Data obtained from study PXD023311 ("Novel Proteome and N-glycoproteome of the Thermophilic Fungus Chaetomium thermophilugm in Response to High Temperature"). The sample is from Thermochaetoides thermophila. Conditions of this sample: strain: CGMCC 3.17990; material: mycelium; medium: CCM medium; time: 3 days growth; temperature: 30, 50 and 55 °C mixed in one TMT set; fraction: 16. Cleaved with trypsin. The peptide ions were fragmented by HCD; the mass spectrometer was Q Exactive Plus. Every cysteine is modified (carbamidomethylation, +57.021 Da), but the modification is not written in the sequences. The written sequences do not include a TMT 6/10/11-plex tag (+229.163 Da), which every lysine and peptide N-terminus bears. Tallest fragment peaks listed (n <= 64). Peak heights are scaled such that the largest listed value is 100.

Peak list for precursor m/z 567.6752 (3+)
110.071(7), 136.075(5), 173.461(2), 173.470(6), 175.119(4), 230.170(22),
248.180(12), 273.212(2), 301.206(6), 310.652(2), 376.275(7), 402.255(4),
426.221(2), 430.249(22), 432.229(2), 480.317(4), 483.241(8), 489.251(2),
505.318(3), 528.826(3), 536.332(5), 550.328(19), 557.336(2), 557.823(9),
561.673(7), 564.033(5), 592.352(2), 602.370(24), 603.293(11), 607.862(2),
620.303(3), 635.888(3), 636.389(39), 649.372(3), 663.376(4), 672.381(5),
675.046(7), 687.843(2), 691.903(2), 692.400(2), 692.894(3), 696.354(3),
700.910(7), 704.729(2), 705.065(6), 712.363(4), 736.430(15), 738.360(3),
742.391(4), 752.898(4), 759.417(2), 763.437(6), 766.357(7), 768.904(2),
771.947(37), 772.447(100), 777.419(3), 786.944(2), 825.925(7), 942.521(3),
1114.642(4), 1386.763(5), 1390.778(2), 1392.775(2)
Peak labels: 636.389 y7++ | 602.370 y3 | 430.249 b2 | 230.170 intact tag | 550.328 b6++ | 376.275 y1 | 561.673 prec-H2O+++ | 700.910 y8++ | 301.206 b1 | 663.376 b8++ | 402.255 a2 | 480.317 y4++ | 742.391 b5 | 505.318 y2 | 273.212 a1 | 692.400 y8-NH3++ | 691.903 y8-H2O++
Possible peptides:
1) AEPSQKPEK, probability 0.99
Elemental formula: C67[13C]12H132N15[15N]3O22
Precursor mass error: -2.3 ppm
Share of listed intensity explained: 34%
Taxon: Chaetomium thermophilum
Order not fixed by the main ion series: P3-Q5